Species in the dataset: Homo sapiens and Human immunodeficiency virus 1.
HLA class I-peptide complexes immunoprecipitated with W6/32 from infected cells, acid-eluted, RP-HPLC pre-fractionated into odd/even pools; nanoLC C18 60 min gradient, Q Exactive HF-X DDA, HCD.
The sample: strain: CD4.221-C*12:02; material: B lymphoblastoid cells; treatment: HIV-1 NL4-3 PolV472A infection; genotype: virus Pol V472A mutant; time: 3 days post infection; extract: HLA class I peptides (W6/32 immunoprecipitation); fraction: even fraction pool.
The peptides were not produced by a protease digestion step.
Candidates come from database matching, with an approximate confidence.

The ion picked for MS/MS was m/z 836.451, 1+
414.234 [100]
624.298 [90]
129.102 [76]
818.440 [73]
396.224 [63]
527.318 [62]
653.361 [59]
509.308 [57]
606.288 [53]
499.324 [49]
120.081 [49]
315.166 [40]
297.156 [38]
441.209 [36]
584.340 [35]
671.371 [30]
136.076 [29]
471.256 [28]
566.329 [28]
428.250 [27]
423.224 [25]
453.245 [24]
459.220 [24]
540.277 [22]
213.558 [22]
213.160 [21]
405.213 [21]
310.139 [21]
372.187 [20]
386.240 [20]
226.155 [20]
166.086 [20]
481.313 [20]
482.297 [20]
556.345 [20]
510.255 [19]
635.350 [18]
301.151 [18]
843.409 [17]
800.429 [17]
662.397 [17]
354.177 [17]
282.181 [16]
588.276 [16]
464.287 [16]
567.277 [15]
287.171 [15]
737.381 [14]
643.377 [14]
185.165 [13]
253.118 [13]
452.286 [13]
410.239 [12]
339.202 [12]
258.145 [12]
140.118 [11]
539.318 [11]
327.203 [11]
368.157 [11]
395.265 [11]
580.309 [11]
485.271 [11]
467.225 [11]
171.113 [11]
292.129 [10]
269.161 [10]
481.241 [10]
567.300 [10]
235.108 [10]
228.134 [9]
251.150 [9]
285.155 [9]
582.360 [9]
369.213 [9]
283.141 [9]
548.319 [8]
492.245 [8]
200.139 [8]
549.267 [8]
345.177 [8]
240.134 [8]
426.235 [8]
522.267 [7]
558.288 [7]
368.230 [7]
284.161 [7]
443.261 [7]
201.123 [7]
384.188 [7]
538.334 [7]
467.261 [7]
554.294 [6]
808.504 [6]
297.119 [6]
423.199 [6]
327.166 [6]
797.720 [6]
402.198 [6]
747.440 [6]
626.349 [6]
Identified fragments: [(120.08, "imm F"), (166.09, "y1"), (171.11, "int IG"), (185.17, "a2"), (201.12, "int SL"), (213.16, "b2"), (228.13, "int IGG"), (235.11, "y2-H2O"), (240.13, "int GSL-H2O"), (253.12, "y2"), (258.15, "int GSL"), (292.13, "y3-H2O"), (310.14, "y3"), (315.17, "int IGGS"), (327.20, "b4"), (345.18, "int SLGS"), (386.24, "a5"), (396.22, "b5-H2O"), (405.21, "y4-H2O"), (414.23, "b5"), (423.22, "y4"), (492.25, "y5-H2O"), (499.32, "a6"), (509.31, "b6-H2O"), (510.26, "y5"), (527.32, "b6"), (549.27, "y6-H2O"), (556.35, "a7"), (566.33, "b7-H2O"), (567.28, "y6"), (584.34, "b7"), (606.29, "y7-H2O"), (624.30, "y7"), (643.38, "a8"), (653.36, "b8-H2O"), (671.37, "b8"), (737.38, "y8"), (818.44, "parent-H2O")]
Best candidate: VIGGSLGSF
Probability correct: 99%
Modifications: none; Elemental formula: C38H61N9O12; Cleavages seen: 8 of 8; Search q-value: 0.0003; Source protein: Cyclin-dependent kinase 17 (CDK17, Q00537); Residues: 76-84; Measured neutral mass: 835.444 Da; Residues the ladder does not order: none